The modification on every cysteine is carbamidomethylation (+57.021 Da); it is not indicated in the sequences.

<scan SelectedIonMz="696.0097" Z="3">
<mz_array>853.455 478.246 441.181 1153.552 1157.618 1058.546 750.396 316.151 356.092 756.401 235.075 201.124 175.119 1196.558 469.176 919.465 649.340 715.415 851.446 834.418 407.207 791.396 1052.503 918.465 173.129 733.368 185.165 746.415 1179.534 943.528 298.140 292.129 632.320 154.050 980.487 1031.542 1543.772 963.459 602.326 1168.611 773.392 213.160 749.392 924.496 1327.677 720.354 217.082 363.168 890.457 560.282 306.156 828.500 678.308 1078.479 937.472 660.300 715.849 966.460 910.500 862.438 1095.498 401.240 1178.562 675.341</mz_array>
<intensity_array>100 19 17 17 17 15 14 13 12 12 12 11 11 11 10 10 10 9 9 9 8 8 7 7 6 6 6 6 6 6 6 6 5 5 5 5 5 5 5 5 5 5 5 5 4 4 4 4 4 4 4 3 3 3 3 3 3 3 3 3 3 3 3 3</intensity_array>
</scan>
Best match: LSDLGYAAVTDETTK[Carbamyl]ATMR (90%)
Modified residues: carbamylation on K15; Chemical formula: C87H144N24O33S; Calculated monoisotopic mass: 2085.0048 Da; Mass error: +1.2 ppm; Matched intensity: 37%; Backbone bonds with an ion: 14 of 18; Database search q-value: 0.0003; Source protein: Threonine synthase (thrC, A0A7H8UA91); Position in protein: 323-341; Order not shown by the fragments: L1-S2, L4-A7
Fragment annotation:
478.246: y4
750.396: y6
316.151: b3
201.124: b2
175.119: y1
1196.558: y10
649.340: y5
851.446: y7
834.418: y7-NH3
407.207: y3
791.396: b8
173.129: a2
733.368: y6-NH3
1179.534: y10-NH3
298.140: b3-H2O
292.129: int. GYA
632.320: y5-NH3
980.487: y8
963.459: y8-NH3
773.392: b8-H2O
720.354: b7
363.168: int. GYAA
890.457: b9
306.156: y2
1078.479: y9-NH3
1095.498: y9
1178.562: y10-H2O

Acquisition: Species of origin: Enterobacter cloacae. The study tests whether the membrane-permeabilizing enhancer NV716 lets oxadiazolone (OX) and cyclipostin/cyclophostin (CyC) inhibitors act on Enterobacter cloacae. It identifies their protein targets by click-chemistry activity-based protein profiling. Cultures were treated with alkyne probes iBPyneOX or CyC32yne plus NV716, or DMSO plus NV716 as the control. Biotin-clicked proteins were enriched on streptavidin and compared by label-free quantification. Sample details: strain: ATCC 23355; material: cell lysate; extract: streptavidin enrichment of click-labelled proteins. Digest: trypsin. What were the spectra measured on? Q Exactive Plus. These are deconvoluted peaks, so an ion of higher charge, the precursor included, can appear at its 1+ m/z.